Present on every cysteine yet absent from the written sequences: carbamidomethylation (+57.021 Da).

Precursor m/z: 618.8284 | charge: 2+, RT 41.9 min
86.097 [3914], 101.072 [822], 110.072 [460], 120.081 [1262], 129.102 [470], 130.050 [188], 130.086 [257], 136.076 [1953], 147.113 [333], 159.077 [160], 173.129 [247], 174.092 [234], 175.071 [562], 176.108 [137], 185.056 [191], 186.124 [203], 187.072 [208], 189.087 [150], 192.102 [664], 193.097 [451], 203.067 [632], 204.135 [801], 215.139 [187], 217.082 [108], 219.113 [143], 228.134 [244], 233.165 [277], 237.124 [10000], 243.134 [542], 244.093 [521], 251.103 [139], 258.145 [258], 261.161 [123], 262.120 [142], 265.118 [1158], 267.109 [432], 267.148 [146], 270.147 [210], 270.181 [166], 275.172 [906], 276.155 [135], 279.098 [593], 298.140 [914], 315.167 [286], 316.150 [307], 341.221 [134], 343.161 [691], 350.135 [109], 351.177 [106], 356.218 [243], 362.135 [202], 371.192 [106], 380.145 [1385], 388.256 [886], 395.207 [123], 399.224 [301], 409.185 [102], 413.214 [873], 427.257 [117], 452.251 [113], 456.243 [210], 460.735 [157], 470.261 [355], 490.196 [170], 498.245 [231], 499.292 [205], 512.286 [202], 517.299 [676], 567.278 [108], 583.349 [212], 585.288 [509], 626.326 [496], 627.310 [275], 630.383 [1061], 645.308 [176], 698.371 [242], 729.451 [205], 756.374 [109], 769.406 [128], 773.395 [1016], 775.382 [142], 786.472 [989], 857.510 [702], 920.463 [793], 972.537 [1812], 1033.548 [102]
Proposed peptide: TYDAGVIELAGK, 0.99
Mods: none
Chemical formula: C55H89N13O19
Intensity explained: 67%
Bonds covered: 10 of 11
Identified fragments: 86.097 is imm. L/I, 129.102 is y1-H2O, 130.086 is y1-NH3, 136.076 is imm. Y, 147.113 is y1, 159.077 is internal DA-CO, 186.124 is y2-H2O, 187.072 is internal DA, 204.135 is y2, 215.139 is internal IE-CO, 228.134 is internal AGV, 237.124 is a2, 243.134 is internal IE, 244.093 is internal DAG, 251.103 is internal YD-CO, 258.145 is y3-NH3, 265.118 is b2, 270.181 is internal GVI, 275.172 is y3, 279.098 is internal YD, 341.221 is internal AGVI, 343.161 is internal DAGV, 350.135 is internal YDA, 356.218 is internal IEL, 362.135 is b3-H2O, 371.192 is internal ELAG, 380.145 is b3, 388.256 is y4, 399.224 is internal GVIE, 427.257 is internal IELA, 490.196 is b5-H2O, 499.292 is y5-H2O, 517.299 is y5, 630.383 is y6, 729.451 is y7, 786.472 is y8, 857.510 is y9, 972.537 is y10
Looks chimeric with: DSLFFNVHEK/2 at m/z 618.31, with 203.067 is b2, 276.155 is y2, 316.150 is b3, 413.214 is y3, 512.286 is y4, 626.326 is y5, 773.395 is y6, 920.463 is y7, 1033.548 is y8

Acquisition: Proteolysis was carried out with trypsin. The fragments were produced by HCD.